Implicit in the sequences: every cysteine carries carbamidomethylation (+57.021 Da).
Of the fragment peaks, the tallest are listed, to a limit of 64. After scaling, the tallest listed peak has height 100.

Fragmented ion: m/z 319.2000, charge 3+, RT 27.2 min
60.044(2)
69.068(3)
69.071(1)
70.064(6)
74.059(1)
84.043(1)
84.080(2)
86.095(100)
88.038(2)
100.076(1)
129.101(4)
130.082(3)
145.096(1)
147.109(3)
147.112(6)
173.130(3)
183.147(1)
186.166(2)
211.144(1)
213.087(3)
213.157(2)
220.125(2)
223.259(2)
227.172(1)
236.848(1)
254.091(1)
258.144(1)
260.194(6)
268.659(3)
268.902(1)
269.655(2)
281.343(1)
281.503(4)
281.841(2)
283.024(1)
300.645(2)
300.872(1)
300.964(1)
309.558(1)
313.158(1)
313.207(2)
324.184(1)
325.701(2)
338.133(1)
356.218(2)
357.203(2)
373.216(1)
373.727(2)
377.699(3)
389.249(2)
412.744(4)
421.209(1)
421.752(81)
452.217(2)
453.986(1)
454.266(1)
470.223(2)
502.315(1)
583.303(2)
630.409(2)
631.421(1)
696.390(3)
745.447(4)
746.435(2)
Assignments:
  147.11 y1 +K
  74.06 y1^2
  260.19 y2 +L
  502.32 y4 +EI
  630.41 y5 +K
  745.45 y6 +D
  421.75 y7^2 +P
  281.50 y7^3
  211.14 b2 +IP
  454.27 b4 +DK
  583.30 b5 +E
  696.39 b6 +I
  129.10 y1-H2O
  412.74 y7-H2O^2
  183.15 a2
  213.09 int PD
  227.17 int IL
  258.14 int KE
  356.22 int EIL
  470.22 int PDKE
  70.06 immonium P
  84.04 immonium E-H2O
  84.08 immonium K-NH3
  86.10 immonium L/I
  88.04 immonium D
Rank 1: IPDKEILK [0.99]
Modifications: none
Formula: C44H78N10O13
Precursor error: +3.3 ppm
Order taken from the database: none

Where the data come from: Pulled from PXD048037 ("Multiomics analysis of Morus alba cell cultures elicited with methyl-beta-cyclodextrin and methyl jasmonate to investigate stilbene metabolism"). organism=Morus alba. Sample details: material: suspension culture cells; extract: total protein, phenol extraction, tryptic digest; time: 72 h. Proteins were cut into peptides with trypsin. Spectra were recorded on 6550 iFunnel Q-TOF LC/MS using CID fragmentation.